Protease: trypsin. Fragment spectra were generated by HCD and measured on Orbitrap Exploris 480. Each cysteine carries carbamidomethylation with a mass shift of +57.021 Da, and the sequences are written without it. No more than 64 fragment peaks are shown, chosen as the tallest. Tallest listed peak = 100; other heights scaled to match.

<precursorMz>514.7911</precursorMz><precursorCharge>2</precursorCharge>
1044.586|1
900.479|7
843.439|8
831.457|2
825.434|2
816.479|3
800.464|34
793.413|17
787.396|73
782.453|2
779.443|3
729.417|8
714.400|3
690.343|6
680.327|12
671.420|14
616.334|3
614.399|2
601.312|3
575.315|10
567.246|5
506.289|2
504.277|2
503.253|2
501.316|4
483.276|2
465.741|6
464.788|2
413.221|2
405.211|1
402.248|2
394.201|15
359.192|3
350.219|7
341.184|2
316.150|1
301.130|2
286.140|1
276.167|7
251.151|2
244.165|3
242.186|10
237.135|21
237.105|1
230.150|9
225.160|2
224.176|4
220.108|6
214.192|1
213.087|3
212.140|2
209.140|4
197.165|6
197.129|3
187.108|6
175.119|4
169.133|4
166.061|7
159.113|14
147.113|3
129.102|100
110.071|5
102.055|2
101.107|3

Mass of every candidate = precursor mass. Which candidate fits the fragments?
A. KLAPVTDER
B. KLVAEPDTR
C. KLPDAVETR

KLPDAVETR, labeled C.

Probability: 0.99
Ion assignments: y7 = 787.396, y7^2 = 394.201, b2 = 242.186, y5 = 575.315, y2 = 276.167, y8 = 900.479, y6 = 690.343, y1 = 175.119, b2-18 = 224.176, a1 = 101.107, y4 = 504.277, b2-17 = 225.160, imm E = 102.055, y3 = 405.211, DAV internal = 286.140, a2 = 214.192